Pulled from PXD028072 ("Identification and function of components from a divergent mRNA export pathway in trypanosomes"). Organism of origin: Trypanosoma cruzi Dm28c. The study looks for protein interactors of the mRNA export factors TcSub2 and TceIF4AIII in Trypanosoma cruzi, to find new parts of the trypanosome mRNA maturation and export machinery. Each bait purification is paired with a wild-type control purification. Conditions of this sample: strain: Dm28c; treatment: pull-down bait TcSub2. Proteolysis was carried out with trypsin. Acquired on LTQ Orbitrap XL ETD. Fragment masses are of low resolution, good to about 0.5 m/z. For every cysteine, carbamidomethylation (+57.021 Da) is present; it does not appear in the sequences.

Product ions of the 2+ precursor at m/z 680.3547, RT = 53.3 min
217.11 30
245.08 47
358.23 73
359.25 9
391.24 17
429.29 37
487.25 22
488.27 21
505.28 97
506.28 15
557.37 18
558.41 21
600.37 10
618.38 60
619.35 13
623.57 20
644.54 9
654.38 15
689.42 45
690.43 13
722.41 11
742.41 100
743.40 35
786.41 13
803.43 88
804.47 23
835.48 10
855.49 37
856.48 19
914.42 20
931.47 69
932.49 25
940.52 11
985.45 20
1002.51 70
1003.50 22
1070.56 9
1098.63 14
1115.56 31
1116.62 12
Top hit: [Delta:H(2)C(2)]-AFLAQNAINTDR
ID confidence: 0.85
Runners-up: none of these - 0.15
PTMs: an acetaldehyde adduct on the N-terminus; Calculated monoisotopic mass: 1358.6943 Da; Precursor mass error: +0.4 ppm; Bond coverage: 9 of 11; Source protein: Uncharacterized protein (TCDM_06825, V5BFQ6); Residues: 285-296; Protein's organism: Trypanosoma cruzi
Fragment matches:
a2	217.11
b2	245.08
b3	358.23
b3 isotope	359.25
y3	391.24
b4	429.29
y4-H2O	487.25
y4	505.28
y4 isotope	506.28
b5	557.37
y10++	558.41
y5-H2O	600.37
y5	618.38
y5 isotope	619.35
b6-NH3	654.38
y6	689.42
y6 isotope	690.43
b7	742.41
b7 isotope	743.40
y7-NH3	786.41
y7	803.43
y7 isotope	804.47
b8	855.49
b8 isotope	856.48
y8-NH3	914.42
y8	931.47
y8 isotope	932.49
y9-NH3	985.45
y9	1002.51
y9 isotope	1003.50
b10	1070.56
y10-NH3	1098.63
y10	1115.56
y10 isotope	1116.62